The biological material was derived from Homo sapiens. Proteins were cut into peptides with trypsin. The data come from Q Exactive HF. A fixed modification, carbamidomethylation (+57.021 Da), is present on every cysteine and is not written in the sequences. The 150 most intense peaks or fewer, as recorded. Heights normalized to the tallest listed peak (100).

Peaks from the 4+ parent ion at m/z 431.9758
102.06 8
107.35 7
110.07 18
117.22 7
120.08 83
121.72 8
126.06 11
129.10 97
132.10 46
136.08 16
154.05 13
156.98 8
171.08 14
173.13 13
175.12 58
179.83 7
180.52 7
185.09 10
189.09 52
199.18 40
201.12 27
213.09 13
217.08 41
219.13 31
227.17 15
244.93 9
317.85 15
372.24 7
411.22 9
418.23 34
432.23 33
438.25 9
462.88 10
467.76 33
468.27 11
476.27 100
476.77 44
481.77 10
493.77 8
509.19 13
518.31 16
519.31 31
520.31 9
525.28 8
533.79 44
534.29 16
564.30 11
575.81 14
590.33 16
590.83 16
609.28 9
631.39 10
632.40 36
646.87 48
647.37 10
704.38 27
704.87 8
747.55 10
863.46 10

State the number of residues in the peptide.
A total of 14 residues.

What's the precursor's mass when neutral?
Neutral mass: 1723.874 Da; formula: (m/z − 1.00728) × 4.

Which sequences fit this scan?
  SETDLLDIRSEYKR [99%]

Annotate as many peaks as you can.
y7++ 476.27
y1 175.12
a2 189.09
y10++ 646.87
y8++ 533.79
y7++ isotope 476.77
b2 217.08
y7-NH3++ 467.76
y11++ 704.38
Y immonium 136.08
y8++ isotope 534.29
y9++ 590.33
y9++ isotope 590.83
y7+++ 317.85
y10++ isotope 647.37
y6-NH3++ 411.22
E immonium 102.06
y8-NH3++ 525.28

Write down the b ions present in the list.
b2.

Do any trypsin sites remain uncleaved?
missed=2; after R9 and K13.

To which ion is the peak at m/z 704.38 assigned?
The annotation at m/z 704.38 is y11++, which stands for the last 11 residues (DLLDIRSEYKR), charge 2+.

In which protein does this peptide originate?
Annexin A11 (ANXA11, P50995), residues 462 to 475.